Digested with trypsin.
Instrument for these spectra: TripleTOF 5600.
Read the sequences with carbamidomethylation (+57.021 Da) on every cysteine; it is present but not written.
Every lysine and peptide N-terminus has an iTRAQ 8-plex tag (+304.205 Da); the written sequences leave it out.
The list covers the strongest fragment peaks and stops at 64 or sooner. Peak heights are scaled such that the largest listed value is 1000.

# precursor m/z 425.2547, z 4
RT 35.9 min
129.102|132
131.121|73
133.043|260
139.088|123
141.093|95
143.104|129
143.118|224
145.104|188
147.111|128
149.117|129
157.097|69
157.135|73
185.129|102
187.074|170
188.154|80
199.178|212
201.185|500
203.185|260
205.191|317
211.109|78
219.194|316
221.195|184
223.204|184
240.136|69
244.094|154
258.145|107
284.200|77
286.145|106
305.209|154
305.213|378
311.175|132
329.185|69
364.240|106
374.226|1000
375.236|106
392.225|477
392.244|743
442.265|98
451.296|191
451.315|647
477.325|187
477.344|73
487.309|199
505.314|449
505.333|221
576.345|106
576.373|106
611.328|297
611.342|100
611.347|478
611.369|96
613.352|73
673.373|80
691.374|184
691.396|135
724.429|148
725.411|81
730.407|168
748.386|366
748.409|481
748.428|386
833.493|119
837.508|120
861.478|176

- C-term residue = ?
  Lysine (K).

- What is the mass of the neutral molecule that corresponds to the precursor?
  1696.990 Da, the result of (m/z minus 1.00728) times 4.

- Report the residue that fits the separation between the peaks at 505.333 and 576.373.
  For a gap of 71.040, the match is alanine (A), with residue mass 71.037.

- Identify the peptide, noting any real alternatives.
  SLADGILLCK
Chance of being right: 0.99

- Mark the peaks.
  [(392.244, "b1"), (451.315, "y1"), (748.409, "b5"), (611.347, "y2"), (305.213, "tag ion"), (133.043, "immonium C(cam)"), (505.333, "b2"), (487.309, "b2-H2O"), (477.325, "a2"), (730.407, "b5-H2O"), (244.094, "ADG internal"), (724.429, "y3"), (691.396, "b4"), (837.508, "y4"), (576.373, "b3"), (673.373, "b4-H2O")]

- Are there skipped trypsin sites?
  None were missed.

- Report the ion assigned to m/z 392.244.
  The ion b1 accounts for m/z 392.244: the first residue (S), charge 1+.

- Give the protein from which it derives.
  Plastin 1 (PLS1, A0ABI7YV17), residues 251 to 260.